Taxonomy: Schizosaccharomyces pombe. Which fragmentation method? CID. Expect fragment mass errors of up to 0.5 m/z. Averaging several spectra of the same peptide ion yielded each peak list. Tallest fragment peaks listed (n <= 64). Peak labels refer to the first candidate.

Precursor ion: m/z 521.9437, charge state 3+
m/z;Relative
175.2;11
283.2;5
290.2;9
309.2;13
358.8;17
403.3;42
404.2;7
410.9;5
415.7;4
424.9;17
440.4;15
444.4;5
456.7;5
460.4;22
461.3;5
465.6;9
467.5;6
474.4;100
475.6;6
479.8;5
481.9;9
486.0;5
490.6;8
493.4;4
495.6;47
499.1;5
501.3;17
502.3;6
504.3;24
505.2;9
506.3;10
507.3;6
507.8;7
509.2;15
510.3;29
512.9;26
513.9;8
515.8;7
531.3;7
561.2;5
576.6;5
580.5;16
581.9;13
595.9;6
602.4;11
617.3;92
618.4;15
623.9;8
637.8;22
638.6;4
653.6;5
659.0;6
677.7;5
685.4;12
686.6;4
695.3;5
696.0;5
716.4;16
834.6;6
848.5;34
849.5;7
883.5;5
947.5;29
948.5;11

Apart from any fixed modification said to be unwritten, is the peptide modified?
No.

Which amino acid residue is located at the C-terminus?
Arginine, symbol R.

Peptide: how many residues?
13 residues long.

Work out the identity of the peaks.
| m/z | ion |
|---|---|
| 175.2 | y_1 |
| 290.2 | y_2 |
| 403.3 | y_3 |
| 617.3 | y_5 |
| 309.2 | y_5(2+) |
| 716.4 | y_6 |
| 358.8 | y_6(2+) |
| 440.4 | y_7(2+) |
| 501.3 | b_4 |
| 685.4 | b_6 |
| 848.5 | b_7 |
| 424.9 | b_7(2+) |
| 947.5 | b_8 |
| 474.4 | b_8(2+) |
| 637.8 | b_11(2+) |
| 695.3 | b_12(2+) |
| 283.2 | b_2-H2O |
| 404.2 | y_3 M+1 |
| 502.3 | b_4 M+1 |
| 618.4 | y_5 M+1 |
| 686.6 | b_6 M+1 |
| 849.5 | b_7 M+1 |
| 948.5 | b_8 M+1 |

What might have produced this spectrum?
YHISALYVVDLDR - 0.99

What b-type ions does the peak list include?
b4, b6, b7, b8, b11 and b12.

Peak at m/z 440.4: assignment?
m/z 440.4: y_7(2+), the last 7 residues (YVVDLDR), charge 2+.